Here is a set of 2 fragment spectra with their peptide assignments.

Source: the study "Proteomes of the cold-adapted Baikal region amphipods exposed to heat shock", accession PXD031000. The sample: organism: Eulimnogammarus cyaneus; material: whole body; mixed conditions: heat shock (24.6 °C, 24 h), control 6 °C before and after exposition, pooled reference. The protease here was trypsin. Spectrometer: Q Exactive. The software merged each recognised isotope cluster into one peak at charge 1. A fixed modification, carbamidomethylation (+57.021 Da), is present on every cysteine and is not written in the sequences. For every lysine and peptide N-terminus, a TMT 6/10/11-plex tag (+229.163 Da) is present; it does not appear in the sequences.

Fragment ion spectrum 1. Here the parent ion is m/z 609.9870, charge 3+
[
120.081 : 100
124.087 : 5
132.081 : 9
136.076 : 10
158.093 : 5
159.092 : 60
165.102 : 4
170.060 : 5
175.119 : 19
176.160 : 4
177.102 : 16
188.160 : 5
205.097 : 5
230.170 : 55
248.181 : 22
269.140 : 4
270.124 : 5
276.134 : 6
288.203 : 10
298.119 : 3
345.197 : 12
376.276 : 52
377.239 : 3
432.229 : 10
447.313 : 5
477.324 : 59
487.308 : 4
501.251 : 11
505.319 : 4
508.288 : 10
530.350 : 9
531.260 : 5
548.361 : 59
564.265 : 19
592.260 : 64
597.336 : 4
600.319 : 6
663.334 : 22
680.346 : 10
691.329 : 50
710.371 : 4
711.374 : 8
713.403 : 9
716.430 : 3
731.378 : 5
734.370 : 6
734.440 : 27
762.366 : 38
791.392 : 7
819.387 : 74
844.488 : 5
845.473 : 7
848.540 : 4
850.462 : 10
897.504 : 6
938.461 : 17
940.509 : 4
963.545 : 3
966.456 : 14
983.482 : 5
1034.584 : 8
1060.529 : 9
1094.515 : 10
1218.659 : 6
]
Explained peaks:
y1 376.276
y2 477.324
y3 548.361
y4 734.440
b1 345.197
b2 432.229
b3 592.260
b4 691.329
b5 762.366
b6 819.387
b7 966.456
b8 1094.515
y3-H2O 530.350
y4-H2O 716.430
y5-H2O 844.488
y5-NH3 845.473
a3 564.265
a4 663.334
a5 734.370
a6 791.392
a7 938.461
internal-GF-CO 177.102
internal-GF 205.097
internal-FQ 276.134
imm. F 120.081
imm. W 159.092
tag ion 230.170
ID: DSCVAGFQWATK
Posterior probability: 0.99
Elemental formula: C76[13C]8H128N18[15N]2O23S | Stretches of unproven order: none

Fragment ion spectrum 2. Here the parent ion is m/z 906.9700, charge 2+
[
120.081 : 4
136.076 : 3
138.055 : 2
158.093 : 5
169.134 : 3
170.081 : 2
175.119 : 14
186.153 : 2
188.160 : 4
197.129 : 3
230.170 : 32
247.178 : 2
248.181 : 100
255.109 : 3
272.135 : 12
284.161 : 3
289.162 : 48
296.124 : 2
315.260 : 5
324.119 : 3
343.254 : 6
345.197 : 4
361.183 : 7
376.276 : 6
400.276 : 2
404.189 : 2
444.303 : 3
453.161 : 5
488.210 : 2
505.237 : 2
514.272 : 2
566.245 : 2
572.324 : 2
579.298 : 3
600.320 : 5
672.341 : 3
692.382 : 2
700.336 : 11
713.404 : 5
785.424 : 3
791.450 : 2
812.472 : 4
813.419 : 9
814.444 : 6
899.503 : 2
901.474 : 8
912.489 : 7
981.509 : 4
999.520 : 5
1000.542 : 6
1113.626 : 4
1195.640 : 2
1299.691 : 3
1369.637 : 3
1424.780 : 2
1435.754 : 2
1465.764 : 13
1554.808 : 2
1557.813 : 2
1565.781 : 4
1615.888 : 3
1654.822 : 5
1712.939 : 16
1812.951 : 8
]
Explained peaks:
y1 175.119
y3 361.183
y12 1369.637
b1 343.254
b2 444.303
b5 791.450
y1-NH3 158.093
a1 315.260
imm. F 120.081
imm. Y 136.076
tag ion 230.170
ID: ITPSYVAFTQDGER
Posterior probability: 0.90
Elemental formula: C78[13C]4H126N19[15N]O26 | Stretches of unproven order: P3-Y5, V6-D11, G12-E13